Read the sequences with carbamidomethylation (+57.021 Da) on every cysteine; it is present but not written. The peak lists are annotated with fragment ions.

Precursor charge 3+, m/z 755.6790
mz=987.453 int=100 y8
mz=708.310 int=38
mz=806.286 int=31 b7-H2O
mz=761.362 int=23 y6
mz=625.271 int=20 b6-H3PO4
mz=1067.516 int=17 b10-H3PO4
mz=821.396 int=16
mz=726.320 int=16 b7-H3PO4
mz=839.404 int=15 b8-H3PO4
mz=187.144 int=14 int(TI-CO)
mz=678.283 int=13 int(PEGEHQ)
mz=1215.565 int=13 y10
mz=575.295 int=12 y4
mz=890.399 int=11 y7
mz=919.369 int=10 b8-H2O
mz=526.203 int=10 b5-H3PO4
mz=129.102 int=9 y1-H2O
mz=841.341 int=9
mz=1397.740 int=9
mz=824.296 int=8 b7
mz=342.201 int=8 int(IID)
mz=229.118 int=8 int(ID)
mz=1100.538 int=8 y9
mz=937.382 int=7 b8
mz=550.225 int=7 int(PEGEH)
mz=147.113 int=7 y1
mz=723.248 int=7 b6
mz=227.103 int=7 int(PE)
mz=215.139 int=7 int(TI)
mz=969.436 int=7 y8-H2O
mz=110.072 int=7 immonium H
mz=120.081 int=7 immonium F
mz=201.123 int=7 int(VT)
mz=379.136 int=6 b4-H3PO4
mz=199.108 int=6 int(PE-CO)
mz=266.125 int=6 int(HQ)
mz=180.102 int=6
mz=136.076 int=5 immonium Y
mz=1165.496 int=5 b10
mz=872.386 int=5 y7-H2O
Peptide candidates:
#1 S[+79.9663]HGDFVTIIDLPEGEHQYK (confidence 0.95)
Error: +0.0 ppm | Bond coverage: 10 of 18 | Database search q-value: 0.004 | Measured neutral mass: 2264.015 Da | Order not shown by the fragments: S1-V6, G14-E15, H16-Y18

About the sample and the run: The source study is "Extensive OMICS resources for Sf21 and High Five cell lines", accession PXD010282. The study's record names Spodoptera frugiperda and Trichoplusia ni. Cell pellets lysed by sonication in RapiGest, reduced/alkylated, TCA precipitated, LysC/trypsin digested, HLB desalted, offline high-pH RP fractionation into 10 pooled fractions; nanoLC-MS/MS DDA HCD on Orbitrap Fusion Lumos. Recorded for this sample: strain: Sf21; material: cells; extract: tryptic peptides, high pH reversed-phase prefractionated; method: MaxQuant Andromeda peak list, HCD FTMS. Proteolytic enzyme: trypsin. These are deconvoluted peaks, so an ion of higher charge, the precursor included, can appear at its 1+ m/z.